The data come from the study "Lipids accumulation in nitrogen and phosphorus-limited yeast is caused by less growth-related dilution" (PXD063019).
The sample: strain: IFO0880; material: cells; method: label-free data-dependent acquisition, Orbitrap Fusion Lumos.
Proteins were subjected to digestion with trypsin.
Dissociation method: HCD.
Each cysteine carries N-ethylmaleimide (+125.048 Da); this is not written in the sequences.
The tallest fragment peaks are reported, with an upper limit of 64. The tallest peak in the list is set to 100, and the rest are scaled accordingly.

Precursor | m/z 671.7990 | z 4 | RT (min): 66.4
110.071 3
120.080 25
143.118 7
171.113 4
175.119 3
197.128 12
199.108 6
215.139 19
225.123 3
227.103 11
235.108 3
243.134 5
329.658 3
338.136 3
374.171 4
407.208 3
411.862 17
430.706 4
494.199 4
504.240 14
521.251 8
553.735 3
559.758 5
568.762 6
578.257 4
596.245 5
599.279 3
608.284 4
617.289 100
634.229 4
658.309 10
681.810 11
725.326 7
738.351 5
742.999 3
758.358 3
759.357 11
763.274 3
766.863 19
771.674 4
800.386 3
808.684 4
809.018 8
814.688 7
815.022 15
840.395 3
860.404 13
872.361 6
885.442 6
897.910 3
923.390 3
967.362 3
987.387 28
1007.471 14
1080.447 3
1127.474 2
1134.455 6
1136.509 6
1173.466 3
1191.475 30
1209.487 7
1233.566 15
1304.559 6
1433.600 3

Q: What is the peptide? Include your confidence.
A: EIESHFM(ox)DFGLEPEFTTHNTMR (confidence 0.99)

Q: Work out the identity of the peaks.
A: y10^2 617.289, b10-H2O 1191.475, b8-H2O 987.387, imm. F 120.080, a2 215.139, y13^2 766.863, y10^3 411.862, y10 1233.566, y20^3 M+1 815.022, y8 1007.471, y8^2 504.240, y7 860.404, y6 759.357, EP internal 227.103, y11^2 681.810, y5 658.309, y4 521.251, b6-H2O 725.326, b10 1209.487, GL-CO internal 143.118, y20^3 814.688, b11-H2O 1304.559, y9^2 568.762, y9 1136.509, EP-CO internal 199.108, b7-H2O 872.361, b9-H2O 1134.455, b10-H2O^2 596.245, y9-H2O^2 559.758, b2 243.134, y12^2 738.351, y7^2 430.706, b5-H2O 578.257, y19^3 771.674, y10-H2O^2 608.284, b8-H2O^2 494.199, PEF internal 374.171, GL internal 171.113, b2-H2O 225.123, y1 175.119, y14^2 840.395, b12-H2O 1433.600, y15^2 897.910, y5^2 329.658, y3 407.208, imm. H 110.071

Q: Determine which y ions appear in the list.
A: y1, y3, y4, y5, y6, y7, y8, y9, y10, y11, y12, y13, y14, y15, y19 and y20.

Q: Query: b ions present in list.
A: b2 and b10.

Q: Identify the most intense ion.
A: m/z 617.289: y10^2, the last 10 residues (PEFTTHNTMR), charge 2+.